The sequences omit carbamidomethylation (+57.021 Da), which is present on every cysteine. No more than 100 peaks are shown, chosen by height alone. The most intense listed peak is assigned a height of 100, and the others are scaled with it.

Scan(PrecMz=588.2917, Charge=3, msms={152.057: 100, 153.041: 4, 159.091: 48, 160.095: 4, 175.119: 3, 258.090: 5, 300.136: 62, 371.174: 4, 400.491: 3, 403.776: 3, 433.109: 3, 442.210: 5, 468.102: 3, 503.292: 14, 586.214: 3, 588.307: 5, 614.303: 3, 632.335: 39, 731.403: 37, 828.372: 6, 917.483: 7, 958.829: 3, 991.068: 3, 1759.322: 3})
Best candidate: PCLATAMTWVETNLR
Conf.: 0.99
Mods: only the fixed ones; Elemental formula: C76H123N21O23S2; Calculated mass: 1761.8542 Da; Precursor mass error: -0.5 ppm; Matched intensity: 47%; Bond coverage: 8 of 14; Protein match: Acetyl-CoA carboxylase (pod-2, H2L0M0); Residues: 2096-2110; Stretches of unproven order: P1-C2, T5-T8, T12-L14
Ion assignments:
175.119 y_1
503.292 y_4
632.335 y_5
731.403 y_6
917.483 y_7
258.090 b_2
371.174 b_3
442.210 b_4
828.372 b_8-H2O
159.091 Imm-W
160.095 Imm-W iso1

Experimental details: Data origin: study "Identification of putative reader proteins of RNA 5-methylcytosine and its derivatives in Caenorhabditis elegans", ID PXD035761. This sample is of Caenorhabditis elegans origin. Recorded for this sample: material: whole worm lysate, RNA bait pulldown; time: gravid adult; medium: NGM plates with E. coli HB101. For digestion, trypsin was used. The spectra were recorded on Q Exactive. The peak lists were processed by MaxQuant, which moves fragments of known charge to their 1+ m/z.